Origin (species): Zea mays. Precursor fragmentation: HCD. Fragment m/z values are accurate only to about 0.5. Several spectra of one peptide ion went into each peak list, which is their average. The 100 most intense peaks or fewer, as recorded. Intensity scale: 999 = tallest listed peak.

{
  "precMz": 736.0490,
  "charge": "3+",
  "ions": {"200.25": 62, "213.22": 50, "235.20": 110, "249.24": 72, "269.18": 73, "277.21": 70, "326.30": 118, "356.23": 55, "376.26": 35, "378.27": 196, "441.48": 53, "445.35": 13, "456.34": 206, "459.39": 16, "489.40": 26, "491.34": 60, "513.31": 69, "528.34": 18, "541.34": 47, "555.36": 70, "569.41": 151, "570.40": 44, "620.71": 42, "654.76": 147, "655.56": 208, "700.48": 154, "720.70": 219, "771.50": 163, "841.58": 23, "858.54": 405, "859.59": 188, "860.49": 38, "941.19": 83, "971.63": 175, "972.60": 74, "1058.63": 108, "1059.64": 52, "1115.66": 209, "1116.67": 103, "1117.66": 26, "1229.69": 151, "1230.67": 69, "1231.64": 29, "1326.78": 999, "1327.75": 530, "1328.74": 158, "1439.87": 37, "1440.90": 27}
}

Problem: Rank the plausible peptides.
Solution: LLVYDYLPNGSLSAMLHGSR
Confidence: 0.99

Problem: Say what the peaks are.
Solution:
ion	m/z
b3	326.30
y4	456.34
b4	489.40
y5	569.41
y5 13C	570.40
y6	700.48
y14++	720.70
y7	771.50
y8-NH3	841.58
y8	858.54
y17++	941.19
y9	971.63
y9 13C	972.60
y10	1058.63
y10 13C	1059.64
y11	1115.66
y11 13C	1116.67
y12	1229.69
y12 13C	1230.67
y13	1326.78
y13 13C	1327.75
y14	1439.87
y14 13C	1440.90